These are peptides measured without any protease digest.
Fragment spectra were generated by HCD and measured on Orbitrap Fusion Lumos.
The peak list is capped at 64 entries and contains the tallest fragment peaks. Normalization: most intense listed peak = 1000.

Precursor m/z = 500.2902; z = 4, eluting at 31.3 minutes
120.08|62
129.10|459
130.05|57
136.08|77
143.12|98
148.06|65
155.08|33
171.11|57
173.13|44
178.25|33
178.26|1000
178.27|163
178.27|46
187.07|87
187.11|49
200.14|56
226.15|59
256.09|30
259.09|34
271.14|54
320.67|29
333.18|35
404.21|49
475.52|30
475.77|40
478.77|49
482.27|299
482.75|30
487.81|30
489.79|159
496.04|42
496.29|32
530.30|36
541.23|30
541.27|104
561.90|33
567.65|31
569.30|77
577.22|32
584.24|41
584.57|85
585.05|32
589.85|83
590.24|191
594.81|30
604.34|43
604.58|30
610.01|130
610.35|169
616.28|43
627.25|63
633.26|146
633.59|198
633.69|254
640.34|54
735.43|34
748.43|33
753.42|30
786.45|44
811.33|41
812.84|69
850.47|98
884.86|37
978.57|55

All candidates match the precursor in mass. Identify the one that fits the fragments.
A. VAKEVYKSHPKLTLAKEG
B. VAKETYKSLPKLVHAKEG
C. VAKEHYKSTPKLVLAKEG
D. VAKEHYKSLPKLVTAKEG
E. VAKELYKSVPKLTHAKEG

B; VAKETYKSLPKLVHAKEG. In terms of matched b and y ions, the counts are 6 for A, 15 for B, 6 for C, 6 for D and 8 for E.

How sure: 99%
Assigned peaks: {"333.18": "y(3)", "404.21": "y(4)", "541.27": "y(5)", "271.14": "y(5)++", "640.34": "y(6)", "320.67": "y(6)++", "753.42": "y(7)", "978.57": "y(9)", "489.79": "y(9)++", "589.85": "y(11)++", "735.43": "y(13)++", "850.47": "y(15)++", "610.01": "y(16)+++", "633.69": "y(17)+++", "475.52": "y(17)++++", "171.11": "b(2)", "187.07": "y(2)-H2O", "143.12": "a(2)", "496.04": "precursor-NH3++++", "136.08": "immonium Y", "475.77": "y(17)++++ isotope", "496.29": "precursor-NH3++++ isotope", "610.35": "y(16)+++ isotope"}